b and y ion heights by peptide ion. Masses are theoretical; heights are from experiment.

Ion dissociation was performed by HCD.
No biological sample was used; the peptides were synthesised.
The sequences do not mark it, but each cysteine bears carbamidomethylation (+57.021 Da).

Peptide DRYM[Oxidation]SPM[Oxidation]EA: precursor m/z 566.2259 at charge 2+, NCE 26
219.098|17 y2; 272.135|8 b2; 335.137|6 b5 2+
366.133|8 y3; 383.663|23 b6 2+; 435.199|5 b3
457.181|60 b7 2+; 463.186|38 y4; 521.702|31 b8 2+
550.218|17 y5; 582.234|46 b4; 669.266|100 b5
766.319|4 b6; 860.316|1 y7; 913.354|89 b7
1042.397|6 b8

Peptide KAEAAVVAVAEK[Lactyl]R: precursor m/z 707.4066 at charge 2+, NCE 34
175.119|63 y1; 200.139|65 b2; 329.182|19 b3
375.235|34 y2; 400.219|18 b4; 471.256|21 b5
570.325|27 b6; 575.315|22 y4; 643.359|15 y12 2+
669.393|14 b7; 674.383|33 y5; 740.430|10 b8
745.420|75 y6; 844.489|100 y7; 943.557|83 y8
1014.594|64 y9; 1085.631|45 y10; 1214.674|47 y11
1285.711|50 y12

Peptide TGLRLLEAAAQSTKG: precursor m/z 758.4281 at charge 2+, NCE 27
159.076|3 b2; 204.134|82 y2; 305.182|47 y3
392.214|63 y4; 427.758|16 b8 2+; 428.262|20 b4
463.277|42 b9 2+; 498.795|26 b10 2+; 520.273|22 y5
541.346|8 b5; 562.825|20 b11 2+; 591.310|31 y6
606.341|25 b12 2+; 654.430|23 b6; 662.347|16 y7
720.912|26 b14 2+; 733.384|30 y8; 783.472|52 b7
854.509|37 b8; 862.427|11 y9; 925.547|73 b9
975.511|9 y10; 996.584|84 b10; 1088.595|9 y11
1124.642|100 b11; 1211.674|67 b12; 1312.722|87 b13

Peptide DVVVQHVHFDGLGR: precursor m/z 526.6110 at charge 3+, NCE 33
175.119|14 y1; 215.103|67 b2; 232.140|5 y2
314.171|18 b3; 345.224|1 y3; 401.204|14 y7 2+
402.246|51 y4; 413.239|2 b4; 450.738|7 y8 2+
517.273|20 y5; 519.267|45 y9 2+; 583.297|15 y10 2+
588.793|1 b10 2+; 632.831|46 y11 2+; 664.341|42 y6
673.846|4 b12 2+; 682.365|52 y12 2+; 777.425|2 b7
801.400|100 y7; 900.469|53 y8; 1037.528|27 y9
1165.586|5 y10

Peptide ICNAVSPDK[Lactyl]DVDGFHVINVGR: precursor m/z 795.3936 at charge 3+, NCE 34
175.119|81 y1; 232.140|34 y2; 331.209|15 y3
397.735|9 y7 2+; 445.252|57 y4; 499.780|10 y9 2+
558.336|76 y5; 606.828|11 y11 2+; 657.404|36 y6
664.341|10 y12 2+; 764.399|39 y13 2+; 794.463|70 y7
821.913|15 y14 2+; 857.382|9 b8; 870.439|100 y15 2+
913.955|71 y16 2+; 963.489|21 y17 2+; 998.553|99 y9
1113.580|79 y10; 1212.648|40 y11; 1327.675|63 y12
1527.791|14 y13; 1642.818|12 y14; 1739.871|22 y15
1826.903|11 y16

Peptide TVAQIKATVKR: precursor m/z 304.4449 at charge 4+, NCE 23
175.119|6 y1; 201.123|7 b2; 287.687|3 y5 2+
303.214|6 y2; 315.206|4 y8 3+; 338.885|100 y9 3+
351.735|14 y6 2+; 371.908|29 y10 3+; 402.282|3 y3
408.277|42 y7 2+; 472.306|18 y8 2+; 503.330|6 y4
507.825|49 y9 2+; 574.367|19 y5; 702.462|6 y6
815.546|2 y7

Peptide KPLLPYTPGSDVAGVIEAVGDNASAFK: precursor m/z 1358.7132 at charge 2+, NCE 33
147.113|12 y1; 226.155|24 b2; 294.181|19 y2
339.239|34 b3; 365.218|15 y3; 452.250|30 y4
452.323|100 b4; 523.287|18 y5; 637.330|29 y6
712.439|11 b6; 752.357|6 y7; 809.379|34 y8
813.487|31 b7; 908.447|16 y9; 952.473|12 y20 2+
979.484|25 y10; 1108.527|13 y11; 1169.620|8 b11
1221.611|13 y12; 1320.679|8 y13; 1377.701|19 y14
1448.738|15 y15; 1495.816|12 b15; 1547.806|14 y16
1903.940|17 y20

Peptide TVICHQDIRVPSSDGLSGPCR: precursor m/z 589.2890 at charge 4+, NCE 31
175.119|6 y1; 201.123|26 b2; 216.605|21 y3 2+
245.116|10 y4 2+; 288.632|15 y5 2+; 335.150|6 y2
432.202|27 y3; 489.224|46 y4; 536.931|1 b14 3+
562.287|4 b9 2+; 576.256|100 y5; 611.297|1 b5
611.822|5 b10 2+; 627.639|14 y17 3+; 680.983|9 y18 3+
689.340|1 y6; 694.341|3 y13 2+; 703.864|3 b12 2+
718.677|24 y19 3+; 739.356|4 b6; 746.361|8 y7
747.380|5 b13 2+; 750.883|12 y14 2+; 751.700|4 y20 3+
804.894|16 b14 2+; 808.396|4 y15 2+; 833.404|78 b15 2+
854.383|11 b7; 872.426|10 y16 2+; 889.946|6 b16 2+
940.955|10 y17 2+; 967.467|1 b8; 1132.505|1 y11
1222.636|4 b10

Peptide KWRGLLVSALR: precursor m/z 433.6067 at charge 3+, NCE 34
158.094|5 b2 2+; 175.119|30 y1; 223.640|2 y4 2+
273.174|2 y5 2+; 288.203|11 y2; 321.198|7 b5 2+
359.240|17 y3; 377.740|14 b6 2+; 427.274|4 b7 2+
446.272|100 y4; 471.283|2 b3; 492.819|7 y9 2+
545.341|41 y5; 585.859|70 y10 2+; 641.388|9 b5
658.425|7 y6; 754.472|12 b6; 828.530|3 y8
853.541|1 b7

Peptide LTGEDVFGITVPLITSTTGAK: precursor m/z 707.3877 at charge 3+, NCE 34
138.089|1 y3 2+; 147.113|6 y1; 215.139|12 b2
218.150|2 y2; 272.160|3 b3; 275.171|7 y3
376.219|10 y4; 477.267|6 y5; 494.787|22 y10 2+
516.230|5 b5; 564.299|14 y6; 615.298|12 b6
665.346|47 y7; 762.367|8 b7; 778.430|50 y8
819.388|16 b8; 891.515|18 y9; 932.472|3 b9
988.567|100 y10; 1033.520|3 b10; 1087.636|4 y11
1188.683|3 y12

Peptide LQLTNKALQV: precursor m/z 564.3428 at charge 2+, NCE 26
118.086|4 y1; 242.150|100 b2; 246.145|16 y2
355.234|16 b3; 359.229|2 y3; 385.232|3 b7 2+
441.774|6 b8 2+; 443.771|2 y8 2+; 456.282|4 b4
505.803|16 b9 2+; 507.801|5 y9 2+; 558.361|4 y5
570.325|2 b5; 672.404|10 y6; 698.420|3 b6
769.457|37 b7; 773.452|39 y7; 882.541|33 b8
886.536|100 y8; 1010.599|6 b9; 1014.594|3 y9

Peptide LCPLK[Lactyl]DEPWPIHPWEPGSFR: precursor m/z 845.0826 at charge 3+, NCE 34
175.119|34 y1; 488.238|5 y8 2+; 556.767|7 y9 2+
563.294|41 y5; 661.836|12 y11 2+; 692.336|8 y6
803.402|13 y13 2+; 867.923|6 y14 2+; 878.416|14 y7
925.436|6 y15 2+; 975.468|100 y8; 1025.495|15 b8
1082.036|5 y17 2+; 1112.527|20 y9; 1130.563|12 y18 2+
1308.629|20 b10; 1322.664|32 y11; 1508.743|6 y12
1605.796|8 y13

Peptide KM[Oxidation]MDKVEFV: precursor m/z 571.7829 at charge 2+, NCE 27
118.086|15 y1; 265.155|80 y2; 276.138|15 b2
394.197|10 y3; 439.709|30 b7 2+; 513.243|100 b8 2+
650.300|15 b5; 736.388|5 y6; 749.368|25 b6
867.428|25 y7; 878.411|60 b7; 1014.463|50 y8
1025.479|10 b8